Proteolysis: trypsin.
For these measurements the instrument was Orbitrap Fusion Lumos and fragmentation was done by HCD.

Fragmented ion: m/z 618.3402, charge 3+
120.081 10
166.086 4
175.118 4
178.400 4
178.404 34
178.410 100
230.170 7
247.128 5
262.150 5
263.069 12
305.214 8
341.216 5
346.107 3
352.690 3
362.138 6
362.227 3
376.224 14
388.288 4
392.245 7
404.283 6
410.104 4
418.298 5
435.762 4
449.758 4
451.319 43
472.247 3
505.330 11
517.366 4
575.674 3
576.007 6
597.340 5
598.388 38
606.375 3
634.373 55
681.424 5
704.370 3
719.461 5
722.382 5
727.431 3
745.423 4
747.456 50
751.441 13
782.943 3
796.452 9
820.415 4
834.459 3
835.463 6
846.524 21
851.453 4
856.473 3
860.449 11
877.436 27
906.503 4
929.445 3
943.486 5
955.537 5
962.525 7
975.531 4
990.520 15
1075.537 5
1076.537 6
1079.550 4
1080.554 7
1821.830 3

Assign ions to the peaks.
  120.081 imm(F)
  305.214 cleaved tag
  362.138 int. VM[+15.9949]D
  392.245 b1
  410.104 int. M[+15.9949]DM[+15.9949]
  451.319 y1
  505.330 b2
  598.388 y2
  606.375 a3
  634.373 b3
  681.424 y3-CH4SO
  719.461 a4
  722.382 y9-H2O²⁺
  745.423 y3
  747.456 b4
  796.452 y4-CH4SO
  846.524 b5
  860.449 y4
  943.486 y5-CH4SO

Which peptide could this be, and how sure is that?
[+304.2071]-SLELVM[+15.9949]DM[+15.9949]FK[+304.2071]
Match confidence: confident

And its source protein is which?
Manganese-dependent ADP-ribose/CDP-alcohol diphosphatase (ADPRM, Q3LIE5), residues 89 to 98.

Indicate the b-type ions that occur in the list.
b1, b2, b3, b4 and b5.

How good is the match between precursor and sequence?
+0.9 ppm, based on a calculated m/z of 618.3397.

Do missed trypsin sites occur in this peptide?
It has none.